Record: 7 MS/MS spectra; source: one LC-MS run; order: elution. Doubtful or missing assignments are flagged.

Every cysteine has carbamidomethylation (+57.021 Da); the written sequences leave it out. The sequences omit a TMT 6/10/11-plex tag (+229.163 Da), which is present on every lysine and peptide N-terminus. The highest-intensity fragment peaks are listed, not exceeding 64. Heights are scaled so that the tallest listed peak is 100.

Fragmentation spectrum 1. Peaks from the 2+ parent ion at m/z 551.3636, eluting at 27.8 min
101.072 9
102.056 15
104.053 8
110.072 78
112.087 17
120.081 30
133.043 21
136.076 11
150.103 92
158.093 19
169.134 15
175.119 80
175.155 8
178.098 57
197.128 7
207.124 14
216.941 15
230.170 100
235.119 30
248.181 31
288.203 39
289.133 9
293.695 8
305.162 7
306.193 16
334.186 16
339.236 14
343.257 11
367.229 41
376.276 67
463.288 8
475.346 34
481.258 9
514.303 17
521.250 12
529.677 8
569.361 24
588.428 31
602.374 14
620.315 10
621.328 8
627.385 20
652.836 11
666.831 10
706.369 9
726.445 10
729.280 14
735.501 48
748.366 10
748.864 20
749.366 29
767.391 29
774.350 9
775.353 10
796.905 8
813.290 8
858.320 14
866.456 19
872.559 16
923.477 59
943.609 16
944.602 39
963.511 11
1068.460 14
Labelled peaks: no assignments
Rank 1: none found

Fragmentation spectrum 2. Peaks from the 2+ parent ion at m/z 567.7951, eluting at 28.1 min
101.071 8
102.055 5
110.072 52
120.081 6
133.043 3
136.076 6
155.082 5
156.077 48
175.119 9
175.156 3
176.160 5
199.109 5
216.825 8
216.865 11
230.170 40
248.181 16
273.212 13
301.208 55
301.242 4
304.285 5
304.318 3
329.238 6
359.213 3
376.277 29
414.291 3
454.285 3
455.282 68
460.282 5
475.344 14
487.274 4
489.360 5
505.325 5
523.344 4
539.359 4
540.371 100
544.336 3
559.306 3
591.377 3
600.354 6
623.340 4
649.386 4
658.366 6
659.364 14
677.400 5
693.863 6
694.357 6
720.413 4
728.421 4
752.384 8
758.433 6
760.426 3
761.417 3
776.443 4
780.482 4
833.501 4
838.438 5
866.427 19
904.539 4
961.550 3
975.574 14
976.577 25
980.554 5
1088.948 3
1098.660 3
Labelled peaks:
102.055 → Imm-E
110.072 → Imm-H
136.076 → Imm-Y
156.077 → y1
230.170 → intact tag
301.242 → a1
329.238 → b1
460.282 → b2
623.340 → b3
752.384 → b4
866.427 → b5
Rank 1: VMYENIH - 0.80

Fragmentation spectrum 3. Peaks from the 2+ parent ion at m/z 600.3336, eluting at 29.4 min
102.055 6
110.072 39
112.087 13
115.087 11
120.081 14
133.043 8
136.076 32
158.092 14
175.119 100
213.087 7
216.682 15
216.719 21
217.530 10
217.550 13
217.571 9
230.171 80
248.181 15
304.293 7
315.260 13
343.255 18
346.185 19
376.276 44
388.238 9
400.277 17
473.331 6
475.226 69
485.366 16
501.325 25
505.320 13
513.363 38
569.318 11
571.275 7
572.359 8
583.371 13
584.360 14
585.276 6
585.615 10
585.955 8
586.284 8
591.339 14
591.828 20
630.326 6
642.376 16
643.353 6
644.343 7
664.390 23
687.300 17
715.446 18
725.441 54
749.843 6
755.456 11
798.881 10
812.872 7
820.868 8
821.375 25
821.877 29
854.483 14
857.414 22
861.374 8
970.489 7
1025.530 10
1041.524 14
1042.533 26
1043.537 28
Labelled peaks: no assignments
Rank 1: no peptide assigned

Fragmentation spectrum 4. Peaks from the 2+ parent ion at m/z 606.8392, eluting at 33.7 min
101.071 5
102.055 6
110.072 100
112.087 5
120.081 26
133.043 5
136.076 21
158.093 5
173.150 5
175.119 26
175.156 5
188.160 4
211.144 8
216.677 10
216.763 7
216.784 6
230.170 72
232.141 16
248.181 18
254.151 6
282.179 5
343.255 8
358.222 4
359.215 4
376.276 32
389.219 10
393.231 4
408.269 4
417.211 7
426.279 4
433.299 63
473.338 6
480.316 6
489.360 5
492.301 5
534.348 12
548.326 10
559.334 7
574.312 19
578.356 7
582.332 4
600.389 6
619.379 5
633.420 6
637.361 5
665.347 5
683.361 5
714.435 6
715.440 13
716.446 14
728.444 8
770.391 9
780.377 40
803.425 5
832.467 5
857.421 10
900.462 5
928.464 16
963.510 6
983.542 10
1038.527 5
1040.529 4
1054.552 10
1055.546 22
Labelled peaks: no assignments
Rank 1: none found

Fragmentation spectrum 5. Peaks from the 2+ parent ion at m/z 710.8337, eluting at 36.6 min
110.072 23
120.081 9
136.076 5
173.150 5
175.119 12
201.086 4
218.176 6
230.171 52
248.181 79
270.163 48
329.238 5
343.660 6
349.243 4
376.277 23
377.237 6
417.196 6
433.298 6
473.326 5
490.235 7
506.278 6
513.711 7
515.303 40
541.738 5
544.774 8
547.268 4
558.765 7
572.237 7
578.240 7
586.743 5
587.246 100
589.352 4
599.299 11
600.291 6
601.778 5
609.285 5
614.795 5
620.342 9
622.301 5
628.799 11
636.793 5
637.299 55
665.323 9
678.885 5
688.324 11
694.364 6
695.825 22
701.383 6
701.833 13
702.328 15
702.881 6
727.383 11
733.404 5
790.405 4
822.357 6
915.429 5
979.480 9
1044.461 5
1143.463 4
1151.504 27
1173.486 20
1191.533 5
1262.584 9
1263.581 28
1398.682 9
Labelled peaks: no assignments
Rank 1: not identified

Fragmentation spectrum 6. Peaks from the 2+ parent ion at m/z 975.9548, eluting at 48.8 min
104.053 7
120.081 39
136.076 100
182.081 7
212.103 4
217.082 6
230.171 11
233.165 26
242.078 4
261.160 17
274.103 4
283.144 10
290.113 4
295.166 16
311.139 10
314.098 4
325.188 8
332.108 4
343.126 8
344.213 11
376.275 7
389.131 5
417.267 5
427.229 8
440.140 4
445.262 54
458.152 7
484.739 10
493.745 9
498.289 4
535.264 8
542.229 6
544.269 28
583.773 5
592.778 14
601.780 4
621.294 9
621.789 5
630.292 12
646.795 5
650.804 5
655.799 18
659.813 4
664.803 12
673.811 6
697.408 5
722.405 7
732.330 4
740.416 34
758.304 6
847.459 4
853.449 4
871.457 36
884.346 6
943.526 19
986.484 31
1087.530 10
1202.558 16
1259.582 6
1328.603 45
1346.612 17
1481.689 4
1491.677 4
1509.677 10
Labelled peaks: no assignments
Rank 1: not identified

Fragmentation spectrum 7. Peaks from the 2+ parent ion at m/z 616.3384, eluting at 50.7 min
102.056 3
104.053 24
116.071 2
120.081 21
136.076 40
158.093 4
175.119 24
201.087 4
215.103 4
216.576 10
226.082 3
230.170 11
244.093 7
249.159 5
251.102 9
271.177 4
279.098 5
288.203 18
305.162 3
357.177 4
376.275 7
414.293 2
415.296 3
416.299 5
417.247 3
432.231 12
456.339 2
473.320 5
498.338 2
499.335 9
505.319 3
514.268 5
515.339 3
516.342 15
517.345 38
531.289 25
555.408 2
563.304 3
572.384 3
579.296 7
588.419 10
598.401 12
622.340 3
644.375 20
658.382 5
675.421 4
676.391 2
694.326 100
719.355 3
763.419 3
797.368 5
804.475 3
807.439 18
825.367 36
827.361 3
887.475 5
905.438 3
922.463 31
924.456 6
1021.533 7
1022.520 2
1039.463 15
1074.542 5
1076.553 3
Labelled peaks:
120.081 → Imm-F
158.093 → y1-NH3
175.119 → y1
230.170 → intact tag
305.162 → y2-NH3
563.304 → b3
658.382 → b4-H2O
676.391 → b4
763.419 → b5
887.475 → y7
Rank 1: DAFLSFFR - 0.70
Probable second peptide in the scan: SDFDMVDYLNELR, 3+, precursor 615.97. Ions: y2 288.203, y3 417.247, b2 432.231, y4 531.289, b3 579.296, y5 644.375, b4 694.326, y6 807.439, b5 825.367, y7 922.463, y8 1021.533, b7 1039.463

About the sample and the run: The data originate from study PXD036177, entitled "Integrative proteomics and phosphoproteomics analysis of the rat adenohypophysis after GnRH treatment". Origin (species): Rattus norvegicus. Recorded for this sample: material: adenohypophysis; multiplexed conditions: negative control and GnRH (gonadorelin) treated. Enzyme: trypsin. Which instrument and fragmentation? Q Exactive HF and HCD.